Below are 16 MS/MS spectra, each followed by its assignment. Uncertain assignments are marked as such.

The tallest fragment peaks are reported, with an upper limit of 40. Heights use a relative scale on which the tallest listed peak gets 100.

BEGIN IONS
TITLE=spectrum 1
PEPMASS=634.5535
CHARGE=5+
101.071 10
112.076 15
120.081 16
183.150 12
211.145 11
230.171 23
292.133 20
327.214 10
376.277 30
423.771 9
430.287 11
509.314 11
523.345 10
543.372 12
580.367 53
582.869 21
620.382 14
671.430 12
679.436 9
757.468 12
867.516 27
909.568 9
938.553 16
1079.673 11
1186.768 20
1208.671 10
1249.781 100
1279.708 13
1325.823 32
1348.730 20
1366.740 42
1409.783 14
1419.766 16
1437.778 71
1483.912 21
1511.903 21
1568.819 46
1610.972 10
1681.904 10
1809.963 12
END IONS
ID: [TMT6plex]-DSFK[TMT6plex]AGGSASAMLQPLLDNQVGFK[TMT6plex], highly likely
Interpreted peaks: b(11) (1437.778) | y(3) (580.367) | b(12) (1568.819) | b(10) (1366.740) | y(1) (376.277) | intact tag (230.171) | b(10)-H2O (1348.730) | immonium F (120.081) | b(11)-H2O (1419.766) | a(11) (1409.783) | b(9) (1279.708) | b(14) (1809.963) | internal PL-CO (183.150) | internal PL (211.145) | b(8) (1208.671) | y(2) (523.345) | immonium Q (101.071) | b(13) (1681.904) | y(4) (679.436)

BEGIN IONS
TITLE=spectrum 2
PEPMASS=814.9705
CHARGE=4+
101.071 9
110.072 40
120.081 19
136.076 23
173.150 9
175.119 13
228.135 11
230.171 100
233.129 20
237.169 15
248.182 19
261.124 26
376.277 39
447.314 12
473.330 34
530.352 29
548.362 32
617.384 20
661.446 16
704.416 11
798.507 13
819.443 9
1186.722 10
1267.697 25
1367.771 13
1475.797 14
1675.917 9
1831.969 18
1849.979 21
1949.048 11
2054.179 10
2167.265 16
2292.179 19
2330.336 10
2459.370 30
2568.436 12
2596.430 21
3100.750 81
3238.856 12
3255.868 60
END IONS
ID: [TMT6plex]-SYVSEK[TMT6plex]DVTSAK[TMT6plex]ALYEHLTAK[TMT6plex], highly likely
Interpreted peaks: intact tag (230.171) | immonium H (110.072) | y(1) (376.277) | y(3) (548.362) | b(16) (2459.370) | y(3)-H2O (530.352) | b(7) (1267.697) | immonium Y (136.076) | b(17) (2596.430) | internal TSAK[TMT6plex] (617.384) | b(14) (2167.265) | y(4) (661.446) | y(5) (798.507) | a(17) (2568.436) | y(2) (447.314) | b(15) (2330.336) | b(13) (2054.179)

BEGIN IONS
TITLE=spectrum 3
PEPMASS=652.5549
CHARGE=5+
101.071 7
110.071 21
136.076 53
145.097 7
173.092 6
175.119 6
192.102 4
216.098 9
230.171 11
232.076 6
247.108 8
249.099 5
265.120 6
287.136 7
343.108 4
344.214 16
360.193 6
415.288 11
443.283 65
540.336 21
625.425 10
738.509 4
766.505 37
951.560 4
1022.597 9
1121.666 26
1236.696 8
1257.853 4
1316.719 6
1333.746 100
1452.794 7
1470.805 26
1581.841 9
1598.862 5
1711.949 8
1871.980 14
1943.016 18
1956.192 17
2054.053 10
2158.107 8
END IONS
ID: [TMT6plex]-NVPILYTASQAC[Carbamidomethyl]LQHPDVAAYK[TMT6plex]ANR, almost certain
Interpreted peaks: y(10) (1333.746) | b(2) (443.283) | immonium Y (136.076) | b(5) (766.505) | y(8) (1121.666) | y(11) (1470.805) | b(3) (540.336) | immonium H (110.071) | y(15) (1943.016) | b(1) (344.214) | y(14) (1871.980) | intact tag (230.171) | a(2) (415.288) | y(16)-NH3 (2054.053) | y(12)-NH3 (1581.841) | internal SQ (216.098) | y(7) (1022.597) | internal YT-H2O (247.108) | y(17) (2158.107) | y(13) (1711.949) | y(9) (1236.696) | y(11)-H2O (1452.794) | internal TA-CO (145.097) | immonium Q (101.071) | internal ASQ (287.136) | y(1) (175.119) | internal YT (265.120) | internal AC[Carbamidomethyl] (232.076) | internal TA (173.092) | y(12) (1598.862) | a(5) (738.509) | y(6) (951.560)

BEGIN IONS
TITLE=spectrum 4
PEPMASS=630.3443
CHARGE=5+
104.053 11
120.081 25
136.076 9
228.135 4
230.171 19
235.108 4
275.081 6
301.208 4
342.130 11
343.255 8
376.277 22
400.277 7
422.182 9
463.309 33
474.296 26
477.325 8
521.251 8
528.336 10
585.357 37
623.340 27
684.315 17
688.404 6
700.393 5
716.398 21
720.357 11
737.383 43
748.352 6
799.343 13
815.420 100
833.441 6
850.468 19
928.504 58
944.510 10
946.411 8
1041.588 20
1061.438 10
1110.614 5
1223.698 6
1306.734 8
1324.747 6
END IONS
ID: [TMT6plex]-NERPDGVLLTFGGQTALNC[Carbamidomethyl]GVELTK[TMT6plex], about even
Interpreted peaks: y(9)-NH3++ (623.340) | immonium F (120.081) | y(1) (376.277) | intact tag (230.171) | y(2) (477.325) | b(10)-H2O (1306.734) | b(10) (1324.747) | b(9) (1223.698) | b(8) (1110.614)

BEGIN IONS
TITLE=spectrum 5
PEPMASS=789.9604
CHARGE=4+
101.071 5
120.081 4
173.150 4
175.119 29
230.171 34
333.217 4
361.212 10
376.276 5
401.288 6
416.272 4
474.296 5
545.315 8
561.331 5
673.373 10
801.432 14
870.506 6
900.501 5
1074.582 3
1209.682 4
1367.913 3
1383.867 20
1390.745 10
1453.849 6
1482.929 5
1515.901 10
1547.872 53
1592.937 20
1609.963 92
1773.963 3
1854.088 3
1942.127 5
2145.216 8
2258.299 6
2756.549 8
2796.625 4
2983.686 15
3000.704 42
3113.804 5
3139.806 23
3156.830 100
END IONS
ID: [TMT6plex]-MISLC[Carbamidomethyl]LQK[TMT6plex]DPEK[TMT6plex]RPTAAELLR, highly likely
Interpreted peaks: p (3156.830) | y(12) (1609.963) | b(9) (1547.872) | intact tag (230.171) | y(1) (175.119) | y(12)-NH3 (1592.937) | y(10) (1383.867) | b(1) (361.212) | b(18) (2756.549) | y(3) (401.288) | y(8) (870.506) | immonium Q (101.071) | b(2) (474.296) | b(3) (561.331) | a(1) (333.217) | y(20) (2796.625) | b(11) (1773.963)

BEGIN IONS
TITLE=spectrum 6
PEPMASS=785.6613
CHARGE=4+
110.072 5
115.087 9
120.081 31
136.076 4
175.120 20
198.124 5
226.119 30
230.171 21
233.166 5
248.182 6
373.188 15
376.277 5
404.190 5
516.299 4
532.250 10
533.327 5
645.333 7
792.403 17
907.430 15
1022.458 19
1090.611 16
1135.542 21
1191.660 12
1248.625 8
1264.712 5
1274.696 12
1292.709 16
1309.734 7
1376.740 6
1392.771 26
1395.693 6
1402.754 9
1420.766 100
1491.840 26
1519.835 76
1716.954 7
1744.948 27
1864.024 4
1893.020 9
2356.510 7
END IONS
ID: [TMT6plex]-GATGC[Carbamidomethyl]GK[TMT6plex]TTQVPQFILDDFIQNDR, almost certain
Interpreted peaks: b(10) (1420.766) | b(11) (1519.835) | immonium F (120.081) | internal PQ (226.119) | b(13) (1744.948) | a(10) (1392.771) | a(11) (1491.840) | y(9) (1135.542) | intact tag (230.171) | y(1) (175.120) | y(8) (1022.458) | y(6) (792.403) | b(7) (1090.611) | b(9) (1292.709) | internal PQF (373.188) | y(7) (907.430) | b(9)-H2O (1274.696) | b(8) (1191.660) | y(4) (532.250) | b(10)-H2O (1402.754) | y(10) (1248.625) | a(13) (1716.954) | y(5) (645.333) | y(11) (1395.693) | y(3) (404.190) | internal PQ-CO (198.124) | a(9) (1264.712) | b(4) (516.299)

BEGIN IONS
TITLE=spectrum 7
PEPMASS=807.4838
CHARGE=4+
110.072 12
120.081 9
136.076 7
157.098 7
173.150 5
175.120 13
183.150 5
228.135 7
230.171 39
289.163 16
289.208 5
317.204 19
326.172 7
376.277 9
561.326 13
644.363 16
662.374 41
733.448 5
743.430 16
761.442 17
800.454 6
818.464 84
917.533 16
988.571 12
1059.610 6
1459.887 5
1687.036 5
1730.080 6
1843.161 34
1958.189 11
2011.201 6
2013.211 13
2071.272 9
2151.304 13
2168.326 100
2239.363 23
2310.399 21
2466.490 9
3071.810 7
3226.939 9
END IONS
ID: [TMT6plex]-SPFTVGVAAPLDLSK[TMT6plex]IK[TMT6plex]LNGLENR, almost certain
Interpreted peaks: y(15) (2168.326) | b(6) (818.464) | b(4) (662.374) | intact tag (230.171) | y(12) (1843.161) | y(16) (2239.363) | y(17) (2310.399) | b(1) (317.204) | b(5) (761.442) | b(4)-H2O (644.363) | y(2) (289.163) | b(7) (917.533) | b(5)-H2O (743.430) | b(3) (561.326) | y(15)-NH3 (2151.304) | y(1) (175.120) | b(8) (988.571) | y(13) (1958.189) | y(14) (2071.272) | p (3226.939) | immonium F (120.081) | y(19) (2466.490) | internal PLD (326.172) | internal VG (157.098) | internal LN (228.135) | b(9) (1059.610) | b(6)-H2O (800.454) | y(11) (1730.080) | a(1) (289.208) | a(5) (733.448)

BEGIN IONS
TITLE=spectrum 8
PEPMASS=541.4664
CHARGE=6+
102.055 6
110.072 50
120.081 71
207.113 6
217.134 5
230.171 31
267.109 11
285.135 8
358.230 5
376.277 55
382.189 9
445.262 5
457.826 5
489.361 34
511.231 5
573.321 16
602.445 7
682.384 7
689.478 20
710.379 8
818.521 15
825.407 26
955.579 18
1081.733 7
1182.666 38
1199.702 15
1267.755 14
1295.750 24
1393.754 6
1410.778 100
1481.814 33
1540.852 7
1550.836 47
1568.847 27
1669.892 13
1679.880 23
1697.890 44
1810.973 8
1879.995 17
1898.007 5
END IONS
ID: [TMT6plex]-QSQHDK[TMT6plex]IDASELSFPFHESILK[TMT6plex], almost certain
Interpreted peaks: b(8) (1410.778) | immonium F (120.081) | y(1) (376.277) | immonium H (110.072) | b(10)-H2O (1550.836) | b(11) (1697.890) | b(6) (1182.666) | y(2) (489.361) | b(9) (1481.814) | intact tag (230.171) | b(10) (1568.847) | b(5) (825.407) | b(7) (1295.750) | b(11)-H2O (1679.880) | y(4) (689.478) | y(6) (955.579) | b(13)-H2O (1879.995) | b(3) (573.321) | y(5) (818.521) | y(8) (1199.702) | a(7) (1267.755) | a(11) (1669.892) | internal HE (267.109) | internal PFH (382.189) | b(4) (710.379) | internal FH (285.135) | b(12) (1810.973) | a(10) (1540.852) | a(4) (682.384) | y(3) (602.445) | b(8)-NH3 (1393.754) | immonium E (102.055) | b(2) (445.262) | internal PFHE (511.231) | b(1) (358.230) | b(13) (1898.007)

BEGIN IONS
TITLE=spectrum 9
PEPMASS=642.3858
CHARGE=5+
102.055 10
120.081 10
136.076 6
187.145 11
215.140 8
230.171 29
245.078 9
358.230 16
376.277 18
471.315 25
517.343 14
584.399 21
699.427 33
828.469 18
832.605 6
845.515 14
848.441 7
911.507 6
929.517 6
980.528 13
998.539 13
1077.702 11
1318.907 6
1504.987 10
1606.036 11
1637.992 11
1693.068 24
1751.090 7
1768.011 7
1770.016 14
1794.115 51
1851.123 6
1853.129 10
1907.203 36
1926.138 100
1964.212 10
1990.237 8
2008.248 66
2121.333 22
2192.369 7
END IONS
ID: [TMT6plex]-QLLDETSAITLTSTWK[TMT6plex]EVK[TMT6plex]K[TMT6plex], almost certain
Interpreted peaks: y(11) (2008.248) | y(9) (1794.115) | y(10) (1907.203) | b(4) (699.427) | intact tag (230.171) | b(2) (471.315) | y(8) (1693.068) | y(12) (2121.333) | b(3) (584.399) | y(1) (376.277) | b(5) (828.469) | b(1) (358.230) | b(7)-H2O (998.539) | internal IT-CO (187.145) | y(7) (1606.036) | y(6) (1504.987) | immonium E (102.055) | internal DE (245.078) | internal IT (215.140) | y(11)-H2O (1990.237) | y(13) (2192.369) | b(6)-H2O (911.507) | y(5) (1318.907) | b(6) (929.517) | y(3) (832.605)

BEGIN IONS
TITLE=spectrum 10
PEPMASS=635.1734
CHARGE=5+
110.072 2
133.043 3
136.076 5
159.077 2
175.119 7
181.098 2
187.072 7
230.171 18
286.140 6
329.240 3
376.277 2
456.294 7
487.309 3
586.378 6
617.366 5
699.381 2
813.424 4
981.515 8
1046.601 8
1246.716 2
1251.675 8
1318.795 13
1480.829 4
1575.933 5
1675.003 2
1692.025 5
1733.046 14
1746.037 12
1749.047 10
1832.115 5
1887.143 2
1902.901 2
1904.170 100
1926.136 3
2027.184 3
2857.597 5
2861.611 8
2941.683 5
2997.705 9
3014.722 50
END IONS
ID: [TMT6plex]-GYWGNK[TMT6plex]IGK[TMT6plex]PHTVPC[Carbamidomethyl]K[TMT6plex]VTGR, highly likely
Interpreted peaks: intact tag (230.171) | y(7) (1046.601) | y(1) (175.119) | b(9) (1692.025) | immonium Y (136.076) | y(11) (1480.829) | immonium C(cam) (133.043) | b(12) (2027.184) | b(11) (1926.136) | y(9) (1246.716) | b(9)-NH3 (1675.003) | immonium H (110.072)

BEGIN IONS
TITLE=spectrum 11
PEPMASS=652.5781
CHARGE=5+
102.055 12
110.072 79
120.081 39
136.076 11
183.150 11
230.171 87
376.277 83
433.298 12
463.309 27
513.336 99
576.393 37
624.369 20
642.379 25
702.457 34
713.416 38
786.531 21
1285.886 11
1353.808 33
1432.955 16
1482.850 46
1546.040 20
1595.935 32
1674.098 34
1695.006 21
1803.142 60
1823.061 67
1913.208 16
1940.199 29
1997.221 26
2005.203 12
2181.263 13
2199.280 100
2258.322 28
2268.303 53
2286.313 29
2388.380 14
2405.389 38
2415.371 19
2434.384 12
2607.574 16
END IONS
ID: [TMT6plex]-K[TMT6plex]DIIK[TMT6plex]FLQEHGSDSFLAEHK[TMT6plex], almost certain
Interpreted peaks: b(13) (2199.280) | y(2) (513.336) | intact tag (230.171) | y(1) (376.277) | immonium H (110.072) | b(9) (1803.142) | b(14)-H2O (2268.303) | immonium F (120.081) | y(4) (713.416) | b(2) (702.457) | b(8) (1674.098) | b(10) (1940.199) | b(14) (2286.313) | a(14) (2258.322) | b(11) (1997.221) | y(3) (642.379) | y(3)-H2O (624.369) | b(7) (1546.040) | b(15)-H2O (2415.371) | b(6) (1432.955) | b(13)-H2O (2181.263) | immonium E (102.055) | b(5) (1285.886)

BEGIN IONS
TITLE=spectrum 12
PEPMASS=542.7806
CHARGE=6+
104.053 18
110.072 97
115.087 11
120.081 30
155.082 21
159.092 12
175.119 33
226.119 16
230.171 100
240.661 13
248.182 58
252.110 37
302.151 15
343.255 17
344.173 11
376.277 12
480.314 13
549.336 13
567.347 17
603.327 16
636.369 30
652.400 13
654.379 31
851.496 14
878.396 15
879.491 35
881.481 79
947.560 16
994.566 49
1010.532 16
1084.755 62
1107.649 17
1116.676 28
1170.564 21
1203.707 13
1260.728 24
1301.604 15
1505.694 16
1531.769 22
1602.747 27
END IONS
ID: [TMT6plex]-LHSSPQMAAQHNMVDDGSGK[TMT6plex]VEIWR, almost certain
Interpreted peaks: intact tag (230.171) | immonium H (110.072) | internal HN (252.110) | b(6) (879.491) | y(1) (175.119) | b(4) (654.379) | b(4)-H2O (636.369) | y(7) (1116.676) | y(9) (1260.728) | b(12) (1531.769) | immonium M (104.053) | b(3) (567.347) | b(1) (343.255) | internal PQ (226.119) | b(7) (1010.532) | y(4) (603.327) | a(6) (851.496) | b(2) (480.314) | b(3)-H2O (549.336) | b(2)++ (240.661) | y(8) (1203.707) | immonium W (159.092) | y(2)-NH3 (344.173)

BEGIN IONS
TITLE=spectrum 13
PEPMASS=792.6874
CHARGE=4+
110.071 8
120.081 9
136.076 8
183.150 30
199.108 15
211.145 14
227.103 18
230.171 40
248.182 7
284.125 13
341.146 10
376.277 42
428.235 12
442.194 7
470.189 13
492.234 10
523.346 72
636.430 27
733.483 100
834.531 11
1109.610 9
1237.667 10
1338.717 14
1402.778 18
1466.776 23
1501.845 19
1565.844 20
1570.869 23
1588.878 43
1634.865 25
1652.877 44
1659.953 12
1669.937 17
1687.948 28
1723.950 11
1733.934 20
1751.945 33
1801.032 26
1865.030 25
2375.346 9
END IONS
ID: [TMT6plex]-M[Oxidation]DYPK[TMT6plex]QTQVSVLPEGGETPLFK[TMT6plex], almost certain
Interpreted peaks: y(4) (733.483) | y(2) (523.346) | b(10) (1652.877) | b(10)-CH4SO (1588.878) | y(1) (376.277) | intact tag (230.171) | b(11) (1751.945) | internal LP-CO (183.150) | b(11)-CH4SO (1687.948) | y(3) (636.430) | b(12)-CH4SO (1801.032) | b(10)-H2O (1634.865) | b(12) (1865.030) | b(8) (1466.776) | b(9) (1565.844) | b(11)-H2O (1733.934) | b(9)-CH4SO (1501.845) | b(8)-CH4SO (1402.778) | internal PE (227.103) | internal TP (199.108) | internal LP (211.145) | b(7) (1338.717) | internal PEGGE (470.189) | internal PEG (284.125) | b(2)-CH4SO (428.235) | a(11) (1723.950) | y(5) (834.531) | b(6) (1237.667) | b(2) (492.234) | internal PEGG (341.146) | b(5) (1109.610) | immonium F (120.081) | immonium Y (136.076)

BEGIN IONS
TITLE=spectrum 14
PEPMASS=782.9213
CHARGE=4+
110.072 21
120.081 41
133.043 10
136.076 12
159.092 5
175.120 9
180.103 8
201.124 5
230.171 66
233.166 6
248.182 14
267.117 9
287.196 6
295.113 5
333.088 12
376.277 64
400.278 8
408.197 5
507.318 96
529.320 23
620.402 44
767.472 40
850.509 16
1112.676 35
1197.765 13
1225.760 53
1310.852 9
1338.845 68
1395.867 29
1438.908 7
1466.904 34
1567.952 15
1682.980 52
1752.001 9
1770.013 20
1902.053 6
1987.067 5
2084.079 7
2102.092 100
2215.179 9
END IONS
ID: [TMT6plex]-GLEPEK[TMT6plex]IIGATDSC[Carbamidomethyl]GDLM[Oxidation]FLMK[TMT6plex], almost certain
Interpreted peaks: b(16) (2102.092) | y(2) (507.318) | b(8) (1338.845) | intact tag (230.171) | y(1) (376.277) | b(7) (1225.760) | b(12) (1682.980) | y(3) (620.402) | immonium F (120.081) | y(4) (767.472) | b(6) (1112.676) | b(10) (1466.904) | b(9) (1395.867) | b(3) (529.320) | b(13) (1770.013) | y(5)-CH4SO (850.509) | b(11) (1567.952) | a(7) (1197.765) | internal C[Carbamidomethyl]GD (333.088) | immonium C(cam) (133.043) | internal M[Oxidation]F-CO (267.117) | b(13)-H2O (1752.001) | a(8) (1310.852) | b(17) (2215.179) | b(2) (400.278) | a(10) (1438.908) | b(16)-H2O (2084.079) | b(1) (287.196) | internal LM[Oxidation]F (408.197) | b(15) (1987.067) | internal M[Oxidation]F (295.113)

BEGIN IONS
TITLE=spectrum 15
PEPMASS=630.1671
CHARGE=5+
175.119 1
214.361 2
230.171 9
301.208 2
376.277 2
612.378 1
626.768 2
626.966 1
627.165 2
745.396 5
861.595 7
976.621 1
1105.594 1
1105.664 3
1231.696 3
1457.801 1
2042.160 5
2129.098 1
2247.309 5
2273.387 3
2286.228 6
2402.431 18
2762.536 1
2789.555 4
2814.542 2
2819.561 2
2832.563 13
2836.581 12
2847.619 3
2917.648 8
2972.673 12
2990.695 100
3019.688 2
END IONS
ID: unidentified

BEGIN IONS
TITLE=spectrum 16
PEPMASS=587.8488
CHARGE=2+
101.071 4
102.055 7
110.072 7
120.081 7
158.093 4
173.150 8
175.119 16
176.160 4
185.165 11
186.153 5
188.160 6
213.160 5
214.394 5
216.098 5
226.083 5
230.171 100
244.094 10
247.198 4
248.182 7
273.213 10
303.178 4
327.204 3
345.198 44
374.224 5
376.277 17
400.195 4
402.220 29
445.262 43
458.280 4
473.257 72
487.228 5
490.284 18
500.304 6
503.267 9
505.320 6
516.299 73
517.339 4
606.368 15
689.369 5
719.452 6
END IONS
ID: none found

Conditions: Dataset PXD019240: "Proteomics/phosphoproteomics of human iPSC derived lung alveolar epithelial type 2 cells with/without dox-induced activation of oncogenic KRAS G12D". Species sampled: Homo sapiens. Proteins were digested with trypsin. Acquired on Q Exactive HF-X. Fragment peaks have been charge-reduced to 1+ wherever their charge could be determined.